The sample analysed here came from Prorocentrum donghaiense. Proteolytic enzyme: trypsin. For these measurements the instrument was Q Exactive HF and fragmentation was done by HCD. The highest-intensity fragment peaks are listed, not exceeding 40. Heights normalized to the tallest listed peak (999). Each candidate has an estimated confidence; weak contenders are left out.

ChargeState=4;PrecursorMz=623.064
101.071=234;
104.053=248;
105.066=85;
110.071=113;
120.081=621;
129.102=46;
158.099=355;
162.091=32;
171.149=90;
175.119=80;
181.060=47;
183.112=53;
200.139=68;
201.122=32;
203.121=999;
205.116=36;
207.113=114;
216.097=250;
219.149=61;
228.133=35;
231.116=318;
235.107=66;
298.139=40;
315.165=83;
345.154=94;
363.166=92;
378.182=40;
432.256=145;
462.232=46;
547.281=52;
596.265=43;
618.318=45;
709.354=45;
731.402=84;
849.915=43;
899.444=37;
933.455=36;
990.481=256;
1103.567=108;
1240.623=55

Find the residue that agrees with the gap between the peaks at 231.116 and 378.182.
With a residue mass of 147.068, phenylalanine (F) matches the gap of 147.066.

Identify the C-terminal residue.
R, arginine.

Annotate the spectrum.
101.071 imm(Q); 104.053 imm(M); 110.071 imm(H); 120.081 imm(F); 175.119 y1; 183.112 int(VT-18); 200.139 int(QV-28); 201.122 int(VT); 203.121 a2; 207.113 int(FS-28); 216.097 int(SQ); 228.133 int(QV); 231.116 b2; 235.107 int(FS); 315.165 int(SQV); 345.154 int(FSQ-18); 363.166 int(FSQ); 378.182 b3; 432.256 y3; 462.232 int(VFSQ); 547.281 y4; 618.318 y5; 731.402 y6; 849.915 y15^2; 899.444 y16^2; 933.455 y8; 990.481 y9; 1103.567 y10; 1240.623 y11

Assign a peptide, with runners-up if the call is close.
1. MVFSQVVTDLEHLGSDLADKER (confidence 0.99)

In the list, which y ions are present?
y1, y3, y4, y5, y6, y8, y9, y10, y11, y15 and y16.

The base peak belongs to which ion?
You are looking at a2 at m/z 203.121, which corresponds to the first 2 residues (MV), charge 1+, minus CO.